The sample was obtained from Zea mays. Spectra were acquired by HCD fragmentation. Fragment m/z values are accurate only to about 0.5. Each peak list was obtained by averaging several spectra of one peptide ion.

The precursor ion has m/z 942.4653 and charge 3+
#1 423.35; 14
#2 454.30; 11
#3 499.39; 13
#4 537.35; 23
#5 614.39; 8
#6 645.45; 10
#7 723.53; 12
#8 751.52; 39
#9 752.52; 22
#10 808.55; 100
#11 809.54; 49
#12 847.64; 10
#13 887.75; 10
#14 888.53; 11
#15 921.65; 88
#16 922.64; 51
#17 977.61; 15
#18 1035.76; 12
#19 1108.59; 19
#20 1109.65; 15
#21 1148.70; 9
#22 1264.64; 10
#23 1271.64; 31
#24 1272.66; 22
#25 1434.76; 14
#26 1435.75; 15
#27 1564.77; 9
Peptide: AVGESVAHPEMYYENNLIGTINLYK
Assignment confidence: 0.90
Modified residues: none; Monoisotopic mass: 2824.3742 Da; Matched intensity: 87%; Backbone bonds with an ion: 11 of 24; Order taken from the database: A1-A7, H8-E10, E14-N15, N16-L17, T20-I21, L23-K25
Fragment annotation:
423.35: y3
537.35: y4
751.52: y6
808.55: y7
921.65: y8
1148.70: y10
614.39: b7
977.61: b10
1108.59: b11
1271.64: b12
1434.76: b13
887.75: b16-H2O 2+
723.53: a8
752.52: y6 13C
809.54: y7 13C
922.64: y8 13C
1109.65: b11 13C
1272.66: b12 13C
1435.75: b13 13C